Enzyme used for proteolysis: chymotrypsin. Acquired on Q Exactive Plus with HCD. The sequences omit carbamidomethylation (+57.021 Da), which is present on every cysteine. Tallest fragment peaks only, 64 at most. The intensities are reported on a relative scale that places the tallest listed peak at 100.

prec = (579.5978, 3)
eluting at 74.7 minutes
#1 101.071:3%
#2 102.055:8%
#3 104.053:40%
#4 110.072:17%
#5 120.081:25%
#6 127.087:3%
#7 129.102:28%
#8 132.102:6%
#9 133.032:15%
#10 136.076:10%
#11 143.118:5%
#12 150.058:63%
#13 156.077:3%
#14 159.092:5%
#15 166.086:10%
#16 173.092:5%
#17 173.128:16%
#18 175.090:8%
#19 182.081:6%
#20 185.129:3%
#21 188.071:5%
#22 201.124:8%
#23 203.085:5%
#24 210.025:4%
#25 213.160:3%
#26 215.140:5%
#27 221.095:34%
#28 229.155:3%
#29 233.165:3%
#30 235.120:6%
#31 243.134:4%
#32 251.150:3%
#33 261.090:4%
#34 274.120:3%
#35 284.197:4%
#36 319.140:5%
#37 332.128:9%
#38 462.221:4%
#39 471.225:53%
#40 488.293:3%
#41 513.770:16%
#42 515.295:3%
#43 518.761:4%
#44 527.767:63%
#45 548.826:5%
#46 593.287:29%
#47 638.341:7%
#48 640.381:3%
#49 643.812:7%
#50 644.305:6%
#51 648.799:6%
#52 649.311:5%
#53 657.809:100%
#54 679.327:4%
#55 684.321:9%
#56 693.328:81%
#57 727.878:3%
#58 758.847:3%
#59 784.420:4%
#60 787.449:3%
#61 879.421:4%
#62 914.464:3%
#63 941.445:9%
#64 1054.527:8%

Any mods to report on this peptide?
No, none to report.

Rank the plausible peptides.
VRASSHSTDLMEAMAM (firm)

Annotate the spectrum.
imm. E at 102.055 | imm. M at 104.053 | imm. H at 110.072 | b2-NH3²⁺ at 120.081 | y1 at 150.058 | y2-H2O at 203.085 | y2 at 221.095 | internal ME at 261.090 | internal AMA at 274.120 | internal MEA at 332.128 | b9-H2O²⁺ at 462.221 | b9²⁺ at 471.225 | b10-H2O²⁺ at 518.761 | b10²⁺ at 527.767 | b11²⁺ at 593.287 | b6 at 638.341 | b12-H2O²⁺ at 648.799 | b12²⁺ at 657.809 | b13-H2O²⁺ at 684.321 | b13²⁺ at 693.328 | b14²⁺ at 758.847 | b9 at 941.445 | b10 at 1054.527

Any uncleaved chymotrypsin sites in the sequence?
1: after L10.

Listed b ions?
b6, b9, b10, b11, b12, b13 and b14.

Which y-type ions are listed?
y1 and y2.